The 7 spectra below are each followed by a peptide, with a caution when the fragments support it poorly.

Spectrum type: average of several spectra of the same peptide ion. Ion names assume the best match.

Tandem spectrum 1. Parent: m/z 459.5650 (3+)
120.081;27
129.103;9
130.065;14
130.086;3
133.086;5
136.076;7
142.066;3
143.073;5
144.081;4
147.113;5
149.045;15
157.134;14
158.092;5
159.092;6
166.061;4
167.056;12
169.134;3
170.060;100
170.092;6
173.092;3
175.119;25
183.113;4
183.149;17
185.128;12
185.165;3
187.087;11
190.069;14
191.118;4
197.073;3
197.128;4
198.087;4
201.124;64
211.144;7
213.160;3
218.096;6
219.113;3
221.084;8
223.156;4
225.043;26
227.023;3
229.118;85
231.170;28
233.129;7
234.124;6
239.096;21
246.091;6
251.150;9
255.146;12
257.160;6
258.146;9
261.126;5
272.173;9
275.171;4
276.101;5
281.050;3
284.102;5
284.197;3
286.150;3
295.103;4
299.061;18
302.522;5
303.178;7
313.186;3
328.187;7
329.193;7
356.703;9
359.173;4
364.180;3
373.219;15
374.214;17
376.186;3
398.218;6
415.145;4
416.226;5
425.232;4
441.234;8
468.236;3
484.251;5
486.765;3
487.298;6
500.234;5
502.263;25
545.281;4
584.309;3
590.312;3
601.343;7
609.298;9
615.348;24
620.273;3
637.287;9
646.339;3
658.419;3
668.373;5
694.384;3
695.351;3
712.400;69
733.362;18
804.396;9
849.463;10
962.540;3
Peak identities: 175.119 [y1 +R], 303.178 [y2 +Q], 374.214 [y3 +A], 487.298 [y4 +L], 601.343 [y5 +N], 229.118 [b2 +ID], 376.186 [b3 +F], 158.092 [y1-NH3], 286.150 [y2-NH3], 201.124 [a2], 313.186 [internal LAQ], 120.081 [imm(F)]
Best match: IDFAEAENLAQR, 99%
Order not fixed by the main ion series: I1-D2, A4-E7

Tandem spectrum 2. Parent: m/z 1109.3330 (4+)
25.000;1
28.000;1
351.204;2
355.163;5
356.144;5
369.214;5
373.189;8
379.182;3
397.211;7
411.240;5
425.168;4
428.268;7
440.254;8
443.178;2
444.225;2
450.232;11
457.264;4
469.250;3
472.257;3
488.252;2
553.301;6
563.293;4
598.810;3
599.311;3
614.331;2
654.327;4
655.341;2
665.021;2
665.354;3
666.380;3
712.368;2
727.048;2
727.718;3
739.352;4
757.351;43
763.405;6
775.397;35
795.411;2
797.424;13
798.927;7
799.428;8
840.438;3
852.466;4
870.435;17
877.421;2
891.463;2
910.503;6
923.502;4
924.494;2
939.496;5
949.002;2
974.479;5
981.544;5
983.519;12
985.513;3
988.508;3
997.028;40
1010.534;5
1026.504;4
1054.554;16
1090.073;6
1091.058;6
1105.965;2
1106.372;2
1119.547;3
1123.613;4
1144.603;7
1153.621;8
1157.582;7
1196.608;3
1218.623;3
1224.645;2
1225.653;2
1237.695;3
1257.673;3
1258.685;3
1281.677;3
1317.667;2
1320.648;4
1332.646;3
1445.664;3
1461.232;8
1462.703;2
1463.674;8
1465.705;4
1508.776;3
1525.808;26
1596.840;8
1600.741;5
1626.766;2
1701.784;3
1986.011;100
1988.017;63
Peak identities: 757.351 [y6], 379.182 [y6²⁺], 870.435 [y7 +L], 983.519 [y8 +I], 1054.554 [y9 +A], 1153.621 [y10 +V], 1281.677 [y11 +Q], 1525.808 [y13 +PF], 763.405 [y13²⁺], 1596.840 [y14 +A], 798.927 [y14²⁺], 997.028 [y18²⁺], 665.021 [y18³⁺], 1090.073 [y19²⁺ +W], 727.048 [y19³⁺], 1224.645 [y22²⁺ +GIV], 1508.776 [y13-NH3], 939.496 [y17-H2O²⁺], 988.508 [y18-NH3²⁺], 985.513 [b18-NH3²⁺], 373.189 [internal PFQ], 397.211 [internal PDAI], 444.225 [internal APFQ], 472.257 [internal PFQV], 665.354 [y18³⁺ M+1], 799.428 [y14²⁺ M+1]
Best match: IGVTRVVAAAIEQN[Deamidated]YDERGIVWPDAIAPFQVAILPMNMHK, 90%
Order not fixed by the main ion series: I1-R18, G19-V21, P23-I26, P28-F29, P35-K40

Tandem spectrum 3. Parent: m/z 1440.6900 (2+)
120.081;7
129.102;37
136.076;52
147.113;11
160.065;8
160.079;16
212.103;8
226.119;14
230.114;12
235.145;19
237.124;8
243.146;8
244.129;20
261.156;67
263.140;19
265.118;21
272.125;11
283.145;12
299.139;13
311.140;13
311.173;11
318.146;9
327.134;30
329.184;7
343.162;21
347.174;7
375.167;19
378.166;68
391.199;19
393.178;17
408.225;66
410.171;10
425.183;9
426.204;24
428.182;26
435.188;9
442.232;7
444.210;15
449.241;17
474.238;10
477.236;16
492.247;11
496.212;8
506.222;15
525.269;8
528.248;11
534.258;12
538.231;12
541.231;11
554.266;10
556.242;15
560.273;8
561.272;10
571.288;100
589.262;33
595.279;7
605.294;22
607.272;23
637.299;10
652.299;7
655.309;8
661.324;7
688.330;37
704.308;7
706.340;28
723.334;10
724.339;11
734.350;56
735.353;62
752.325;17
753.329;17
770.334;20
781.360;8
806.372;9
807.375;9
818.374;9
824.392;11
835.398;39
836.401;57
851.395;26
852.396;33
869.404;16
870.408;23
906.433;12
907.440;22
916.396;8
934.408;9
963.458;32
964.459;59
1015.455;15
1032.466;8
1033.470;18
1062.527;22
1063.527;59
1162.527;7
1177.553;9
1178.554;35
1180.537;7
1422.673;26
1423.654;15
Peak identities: 147.113 [y1 +K], 261.156 [y2 +N], 408.225 [y3 +F], 571.288 [y4 +Y], 734.350 [y5 +Y], 835.398 [y6 +T], 906.433 [y7 +A], 963.458 [y8 +G], 1062.527 [y9 +V], 1177.553 [y10 +D], 244.129 [b2 +KD], 129.102 [y1-H2O], 243.146 [y2-H2O], 391.199 [y3-NH3], 554.266 [y4-NH3], 818.374 [y6-NH3], 226.119 [b2-H2O], 212.103 [internal GAT-H2O], 230.114 [internal GAT], 272.125 [internal DVG], 329.184 [internal VGAT], 343.162 [internal DVGA], 393.178 [internal GATY], 410.171 [internal TYY-H2O], 425.183 [internal YFN], 428.182 [internal TYY], 120.081 [imm(F)], 136.076 [imm(Y)]
Best match: KDLGAWGDQDLVEYIDVGATYYFNK, 90%
Order not fixed by the main ion series: K1-D2, L3-I15

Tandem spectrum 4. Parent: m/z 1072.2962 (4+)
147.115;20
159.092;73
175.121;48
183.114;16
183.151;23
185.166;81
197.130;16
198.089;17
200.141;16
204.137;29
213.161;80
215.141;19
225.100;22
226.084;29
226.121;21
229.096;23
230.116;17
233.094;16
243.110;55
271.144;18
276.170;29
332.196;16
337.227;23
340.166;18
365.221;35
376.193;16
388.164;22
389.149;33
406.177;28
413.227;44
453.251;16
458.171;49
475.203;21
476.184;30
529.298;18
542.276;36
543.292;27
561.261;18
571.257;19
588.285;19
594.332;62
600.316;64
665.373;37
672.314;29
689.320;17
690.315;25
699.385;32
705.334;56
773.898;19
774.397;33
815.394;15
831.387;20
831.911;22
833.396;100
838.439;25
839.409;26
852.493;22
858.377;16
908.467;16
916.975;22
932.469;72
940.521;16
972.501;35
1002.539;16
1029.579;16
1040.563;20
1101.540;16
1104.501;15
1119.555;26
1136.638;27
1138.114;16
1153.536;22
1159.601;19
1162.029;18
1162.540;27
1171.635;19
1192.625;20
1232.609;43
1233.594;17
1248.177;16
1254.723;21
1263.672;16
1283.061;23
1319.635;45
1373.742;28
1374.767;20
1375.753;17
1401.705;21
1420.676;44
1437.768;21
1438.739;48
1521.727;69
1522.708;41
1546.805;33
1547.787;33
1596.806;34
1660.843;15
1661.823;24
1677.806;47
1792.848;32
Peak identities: 147.115 [y1 +K], 204.137 [y2 +G], 332.196 [y4 +GA], 543.292 [y6 +PN], 600.316 [y7 +G], 699.385 [y8 +V], 940.521 [y10 +QI], 1263.672 [y12 +HW], 1546.805 [y15 +PGE], 773.898 [y15²⁺], 1661.823 [y16 +N[Deamidated]], 213.161 [b2 +IV], 1547.787 [y28-H2O²⁺], 594.332 [b6-H2O], 1438.739 [b26-H2O²⁺], 185.166 [a2], 243.110 [internal NGA], 340.166 [internal PNGA], 159.092 [imm(W)], 774.397 [y15²⁺ M+1]
Best match: IVLNN[Deamidated]GVVSYNERPILN[Deamidated]NLSWQVN[Deamidated]PGEHWQIVGPNGAGK, 15%; IVLNN[Deamidated]GVVSYNERPILNN[Deamidated]LSWQVN[Deamidated]PGEHWQIVGPNGAGK, 15%; IVLNN[Deamidated]GVVSYN[Deamidated]ERPILNNLSWQVN[Deamidated]PGEHWQIVGPNGAGK, 15%; IVLNN[Deamidated]GVVSYNERPILN[Deamidated]N[Deamidated]LSWQVNPGEHWQIVGPNGAGK, 5%
Positional isomers that this scan does not fully resolve.

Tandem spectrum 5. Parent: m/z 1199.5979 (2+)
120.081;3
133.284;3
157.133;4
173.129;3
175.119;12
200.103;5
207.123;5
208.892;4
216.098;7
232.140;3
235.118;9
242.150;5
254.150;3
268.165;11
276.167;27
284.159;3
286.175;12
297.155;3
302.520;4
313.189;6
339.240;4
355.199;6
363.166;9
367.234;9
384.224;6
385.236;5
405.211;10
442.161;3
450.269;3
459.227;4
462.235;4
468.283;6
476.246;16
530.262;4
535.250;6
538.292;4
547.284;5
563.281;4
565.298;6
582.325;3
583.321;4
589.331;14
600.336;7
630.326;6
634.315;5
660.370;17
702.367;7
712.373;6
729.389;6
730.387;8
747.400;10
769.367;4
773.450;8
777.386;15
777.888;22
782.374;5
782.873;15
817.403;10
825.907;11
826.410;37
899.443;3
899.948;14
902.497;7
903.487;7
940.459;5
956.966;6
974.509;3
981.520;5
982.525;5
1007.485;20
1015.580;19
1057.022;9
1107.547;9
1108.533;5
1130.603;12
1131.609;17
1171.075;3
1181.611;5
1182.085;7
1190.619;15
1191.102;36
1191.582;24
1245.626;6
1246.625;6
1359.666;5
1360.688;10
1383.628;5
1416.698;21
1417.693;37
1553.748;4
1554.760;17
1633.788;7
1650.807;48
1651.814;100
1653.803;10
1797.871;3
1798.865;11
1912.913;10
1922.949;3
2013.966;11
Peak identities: 175.119 [y1 +R], 276.167 [y2 +T], 405.211 [y3 +E], 476.246 [y4 +A], 589.331 [y5 +L], 660.370 [y6 +A], 773.450 [y7 +I], 902.497 [y8 +E], 1015.580 [y9 +I], 1130.603 [y10 +D], 1245.626 [y11 +D], 1360.688 [y12 +N[Deamidated]], 1417.693 [y13 +G], 1554.760 [y14 +H], 777.888 [y14²⁺], 1651.814 [y15 +P], 826.410 [y15²⁺], 1798.865 [y16 +F], 899.948 [y16²⁺], 1912.913 [y17 +N], 956.966 [y17²⁺], 2013.966 [y18 +T], 1007.485 [y18²⁺], 1057.022 [y19²⁺ +V], 1107.547 [y20²⁺ +T], 286.175 [b3 +IAT], 385.236 [b4 +V], 600.336 [b6 +TN], 747.400 [b7 +F], 981.520 [b9 +PH], 1383.628 [b13], 1922.949 [b18], 459.227 [y4-NH3], 769.367 [y14-NH3²⁺], 1633.788 [y15-H2O], 817.403 [y15-H2O²⁺], 268.165 [b3-H2O], 367.234 [b4-H2O], 468.283 [b5-H2O], 582.325 [b6-H2O], 583.321 [b6-NH3], 729.389 [b7-H2O], 730.387 [b7-NH3], 157.133 [a2], 1190.619 [parent-H2O²⁺], 1191.102 [parent-NH3²⁺], 207.123 [internal PH-CO], 216.098 [internal TN], 235.118 [internal PH], 363.166 [internal TNF], 462.235 [internal VTNF], 120.081 [imm(F)], 903.487 [y8 M+1], 982.525 [b9 M+1], 1246.625 [y11 M+1]
Best match: IATVTNFPHGN[Deamidated]DDIEIALAETR, 99%
Order not fixed by the main ion series: I1-A2

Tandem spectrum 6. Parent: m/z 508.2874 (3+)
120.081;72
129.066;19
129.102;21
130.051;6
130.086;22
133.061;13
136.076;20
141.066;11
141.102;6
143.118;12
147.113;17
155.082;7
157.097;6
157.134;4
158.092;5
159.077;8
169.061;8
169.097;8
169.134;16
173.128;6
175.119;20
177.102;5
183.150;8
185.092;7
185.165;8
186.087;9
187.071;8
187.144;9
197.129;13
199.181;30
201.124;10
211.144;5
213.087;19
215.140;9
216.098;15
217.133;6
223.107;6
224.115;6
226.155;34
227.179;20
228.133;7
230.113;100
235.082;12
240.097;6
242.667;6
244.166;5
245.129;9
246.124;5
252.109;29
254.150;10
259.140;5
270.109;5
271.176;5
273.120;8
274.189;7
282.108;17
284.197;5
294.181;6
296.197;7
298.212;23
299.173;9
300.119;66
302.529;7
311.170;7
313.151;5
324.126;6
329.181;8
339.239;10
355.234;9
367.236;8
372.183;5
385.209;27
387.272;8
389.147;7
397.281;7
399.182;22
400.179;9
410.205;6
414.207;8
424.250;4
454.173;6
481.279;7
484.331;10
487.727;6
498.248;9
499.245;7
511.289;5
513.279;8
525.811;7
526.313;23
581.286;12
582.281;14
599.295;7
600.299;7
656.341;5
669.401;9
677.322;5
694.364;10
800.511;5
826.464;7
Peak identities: 133.061 [y1 +N], 230.113 [y2 +P], 329.181 [y3 +V], 227.179 [b2 +II], 298.212 [b3 +A], 397.281 [b4 +V], 669.401 [b7 +ASN], 213.087 [y2-NH3], 311.170 [y3-H2O], 424.250 [y4-H2O], 199.181 [a2]
Best match: IIAVASNIPSDIVPN, 99%
Order not fixed by the main ion series: A5-N7, I8-I12

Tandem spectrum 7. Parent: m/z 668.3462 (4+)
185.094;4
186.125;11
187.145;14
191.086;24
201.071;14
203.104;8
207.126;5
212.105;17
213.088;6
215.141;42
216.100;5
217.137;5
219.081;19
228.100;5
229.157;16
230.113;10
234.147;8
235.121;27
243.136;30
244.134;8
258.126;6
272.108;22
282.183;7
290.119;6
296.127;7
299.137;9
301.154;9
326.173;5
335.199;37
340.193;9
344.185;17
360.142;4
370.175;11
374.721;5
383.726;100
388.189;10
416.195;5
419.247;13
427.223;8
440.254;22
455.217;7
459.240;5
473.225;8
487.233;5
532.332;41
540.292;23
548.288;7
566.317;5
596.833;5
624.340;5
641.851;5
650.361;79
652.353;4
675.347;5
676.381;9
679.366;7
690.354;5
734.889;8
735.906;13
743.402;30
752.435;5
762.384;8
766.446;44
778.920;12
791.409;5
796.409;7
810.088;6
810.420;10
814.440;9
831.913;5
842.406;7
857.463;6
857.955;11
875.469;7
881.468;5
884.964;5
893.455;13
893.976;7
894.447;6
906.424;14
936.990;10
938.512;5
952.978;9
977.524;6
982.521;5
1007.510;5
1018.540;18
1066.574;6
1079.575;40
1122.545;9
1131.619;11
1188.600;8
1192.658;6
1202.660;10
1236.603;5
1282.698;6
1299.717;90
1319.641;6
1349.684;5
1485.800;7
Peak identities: 419.247 [y3 +MLR], 532.332 [y4 +L], 335.199 [y5²⁺ +H], 766.446 [y6 +P], 383.726 [y6²⁺], 881.468 [y7 +D], 982.521 [y8 +T], 1079.575 [y9 +P], 540.292 [y9²⁺], 1192.658 [y10 +L], 596.833 [y10²⁺], 884.964 [y15²⁺], 977.524 [y17²⁺ +GK], 810.088 [y21³⁺], 243.136 [b2 +IE], 344.185 [b3 +T], 473.225 [b4 +E], 796.409 [b14²⁺], 952.978 [b17²⁺ +PTD], 326.173 [b3-H2O], 455.217 [b4-H2O], 215.141 [a2], 360.142 [internal ETE], 427.223 [internal LPTD], 810.420 [y21³⁺ M+1]
Best match: IETELMGKFDEGKLPTDPHLMLR, 99%
Order not fixed by the main ion series: I1-E2, L5-M6, G7-K8, F9-K13, M21-R23

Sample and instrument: Species sampled: Escherichia coli. Fragmentation used: HCD.